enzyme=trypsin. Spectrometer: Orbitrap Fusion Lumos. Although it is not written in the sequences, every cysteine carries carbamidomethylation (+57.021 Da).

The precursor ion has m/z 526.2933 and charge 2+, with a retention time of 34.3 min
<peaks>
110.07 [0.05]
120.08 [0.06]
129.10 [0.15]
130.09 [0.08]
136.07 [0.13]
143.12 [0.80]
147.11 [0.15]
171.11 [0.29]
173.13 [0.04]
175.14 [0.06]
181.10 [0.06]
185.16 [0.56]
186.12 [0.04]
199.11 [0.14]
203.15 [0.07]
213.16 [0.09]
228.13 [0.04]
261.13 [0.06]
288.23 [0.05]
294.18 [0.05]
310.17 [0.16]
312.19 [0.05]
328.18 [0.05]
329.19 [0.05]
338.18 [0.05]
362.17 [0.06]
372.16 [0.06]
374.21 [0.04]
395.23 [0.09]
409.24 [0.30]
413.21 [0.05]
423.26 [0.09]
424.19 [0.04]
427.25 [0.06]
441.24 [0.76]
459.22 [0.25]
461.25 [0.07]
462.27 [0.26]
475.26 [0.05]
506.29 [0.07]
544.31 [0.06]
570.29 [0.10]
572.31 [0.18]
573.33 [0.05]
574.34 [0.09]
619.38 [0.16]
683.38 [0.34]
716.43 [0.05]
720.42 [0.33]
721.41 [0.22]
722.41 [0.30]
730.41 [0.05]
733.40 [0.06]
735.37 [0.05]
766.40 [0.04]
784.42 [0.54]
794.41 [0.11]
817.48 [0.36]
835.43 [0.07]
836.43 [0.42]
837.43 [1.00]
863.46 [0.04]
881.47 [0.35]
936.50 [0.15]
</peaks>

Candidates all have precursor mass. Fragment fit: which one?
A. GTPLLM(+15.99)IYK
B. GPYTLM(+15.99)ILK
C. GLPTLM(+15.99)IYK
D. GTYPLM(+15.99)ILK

C
Count the b and y ions that match: 5 for A, 1 for B, 9 for C and 1 for D.

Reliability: firm, 99%
Matched peaks: 129.10 [y1-H2O] | 130.09 [y1-NH3] | 136.07 [Imm-Y] | 143.12 [a2] | 147.11 [y1] | 171.11 [b2] | 294.18 [int. LPT-H2O] | 310.17 [y2] | 312.19 [int. LPT] | 362.17 [int. TLM(+15.99)] | 374.21 [int. LM(+15.99)I] | 409.24 [y7-CH4SO 2+] | 423.26 [y3] | 424.19 [int. M(+15.99)IY] | 441.24 [y7 2+] | 459.22 [int. PTLM(+15.99)] | 475.26 [int. TLM(+15.99)I] | 506.29 [y4-CH4SO] | 570.29 [y4] | 572.31 [int. PTLM(+15.99)I] | 619.38 [y5-CH4SO] | 683.38 [y5] | 720.42 [y6-CH4SO] | 735.37 [int. PTLM(+15.99)IY] | 784.42 [y6] | 817.48 [y7-CH4SO] | 863.46 [y7-H2O] | 881.47 [y7]